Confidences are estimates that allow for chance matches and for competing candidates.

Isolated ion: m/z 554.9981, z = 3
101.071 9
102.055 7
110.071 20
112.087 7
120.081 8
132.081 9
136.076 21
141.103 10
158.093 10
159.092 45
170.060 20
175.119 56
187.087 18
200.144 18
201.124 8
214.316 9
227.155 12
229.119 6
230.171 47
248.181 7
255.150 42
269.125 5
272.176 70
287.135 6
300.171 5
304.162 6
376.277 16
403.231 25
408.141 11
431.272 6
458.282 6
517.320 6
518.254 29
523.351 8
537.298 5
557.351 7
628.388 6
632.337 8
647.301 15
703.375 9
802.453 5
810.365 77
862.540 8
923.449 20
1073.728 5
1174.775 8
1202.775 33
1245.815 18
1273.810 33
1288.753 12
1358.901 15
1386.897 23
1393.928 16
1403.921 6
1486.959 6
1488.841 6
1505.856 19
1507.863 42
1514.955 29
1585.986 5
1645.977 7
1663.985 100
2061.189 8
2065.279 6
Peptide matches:
* (+229.16)-SLSLGDK(+229.16)EISR, 90%
Modifications: a TMT 6/10/11-plex tag on the N-terminus and a TMT 6/10/11-plex tag on K7
Elemental formula: C66[13C]8H129N17[15N]2O23
Calculated mass: 1661.9718 Da
Mass error: +0.4 ppm
Matched intensity: 14%
Bond coverage: 4 of 10
Precursor neutral mass: 1661.972 Da
Annotated peaks:
175.119	y_1
431.272	y_5^2
517.320	b_3
802.453	b_6
1288.753	b_8
158.093	y_1-NH3
102.055	Imm-E
112.087	Imm-R-NH3
230.171	cleaved tag

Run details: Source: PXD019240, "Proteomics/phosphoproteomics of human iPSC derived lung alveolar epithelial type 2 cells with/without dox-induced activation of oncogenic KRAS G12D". The biological source of the sample is Homo sapiens. Conditions of this sample: strain: iPSC line with NKX2-1 GFP and SFTPC tdTomato reporters; material: iPSC-derived alveolar epithelial type 2 cells; genotype: doxycycline-inducible KRAS G12D in AAVS1; extract: whole proteome; tmt mix: doxycycline vs vehicle. Proteolysis: trypsin. Spectra from Q Exactive HF-X. Processing: isotope clusters collapsed and converted to charge 1; other peaks left as measured.